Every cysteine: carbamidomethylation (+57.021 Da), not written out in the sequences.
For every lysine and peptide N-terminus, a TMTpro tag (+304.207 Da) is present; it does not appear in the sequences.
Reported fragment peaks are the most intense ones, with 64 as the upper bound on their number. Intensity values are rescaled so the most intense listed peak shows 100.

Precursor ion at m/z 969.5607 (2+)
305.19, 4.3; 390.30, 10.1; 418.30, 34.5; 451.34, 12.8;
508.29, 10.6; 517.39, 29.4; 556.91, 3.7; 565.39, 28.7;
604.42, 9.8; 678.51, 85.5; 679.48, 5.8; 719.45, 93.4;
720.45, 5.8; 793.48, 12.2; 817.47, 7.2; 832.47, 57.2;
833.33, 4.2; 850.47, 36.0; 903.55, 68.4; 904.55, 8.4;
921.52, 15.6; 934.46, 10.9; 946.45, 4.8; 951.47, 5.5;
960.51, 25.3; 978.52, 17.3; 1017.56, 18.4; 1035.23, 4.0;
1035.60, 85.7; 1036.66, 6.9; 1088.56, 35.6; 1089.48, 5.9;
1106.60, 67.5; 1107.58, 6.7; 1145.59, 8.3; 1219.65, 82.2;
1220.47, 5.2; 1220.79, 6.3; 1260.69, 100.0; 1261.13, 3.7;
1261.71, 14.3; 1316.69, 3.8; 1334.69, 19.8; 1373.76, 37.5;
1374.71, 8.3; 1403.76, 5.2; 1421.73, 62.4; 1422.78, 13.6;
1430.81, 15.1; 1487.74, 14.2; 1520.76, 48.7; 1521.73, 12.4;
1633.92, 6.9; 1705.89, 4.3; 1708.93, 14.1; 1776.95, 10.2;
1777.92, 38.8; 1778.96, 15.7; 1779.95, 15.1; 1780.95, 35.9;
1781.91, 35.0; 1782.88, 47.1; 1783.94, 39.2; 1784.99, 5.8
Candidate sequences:
* LVSDIAGGAGDLGGK, 99%
Elemental formula: C72[13C]14H146N18[15N]4O27
Calculated mass: 1937.1079 Da
Mass error: -0.5 ppm
Intensity explained: 77%
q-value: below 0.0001
Protein: Zn-dependent protease with chaperone function (KY5_2704, A0A291Q7X8)
Location: 326-340
Protein's organism: Streptomyces formicae
Order not fixed by the main ion series: none
Fragment annotation:
390.30: a(1)
418.30: b(1)
451.34: y(1)
508.29: y(2)
517.39: b(2)
565.39: y(3)
604.42: b(3)
678.51: y(4)
679.48: y(4) isotope
719.45: b(4)
720.45: b(4) isotope
793.48: y(5)
832.47: b(5)
833.33: b(5) isotope
850.47: y(6)
903.55: b(6)
904.55: b(6) isotope
921.52: y(7)
978.52: y(8)
1017.56: b(8)
1035.60: y(9)
1036.66: y(9) isotope
1088.56: b(9)
1106.60: y(10)
1107.58: y(10) isotope
1145.59: b(10)
1219.65: y(11)
1220.47: y(11) isotope
1260.69: b(11)
1316.69: y(12)-H2O
1334.69: y(12)
1373.76: b(12)
1374.71: b(12) isotope
1403.76: y(13)-H2O
1421.73: y(13)
1422.78: y(13) isotope
1430.81: b(13)
1487.74: b(14)
1520.76: y(14)
1521.73: y(14) isotope

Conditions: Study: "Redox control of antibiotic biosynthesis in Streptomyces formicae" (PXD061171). The sample comes from Streptomyces formicae. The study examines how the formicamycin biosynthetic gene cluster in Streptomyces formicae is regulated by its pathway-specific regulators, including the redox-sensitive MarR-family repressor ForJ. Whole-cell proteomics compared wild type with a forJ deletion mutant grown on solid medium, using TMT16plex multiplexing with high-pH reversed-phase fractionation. The sample: material: whole-cell biomass; medium: SFM agar; time: 5 days growth. Digestion was done with trypsin. MS instrument: Orbitrap Eclipse | fragmentation: CID. MS2 resolution: low (0.5 m/z tolerance).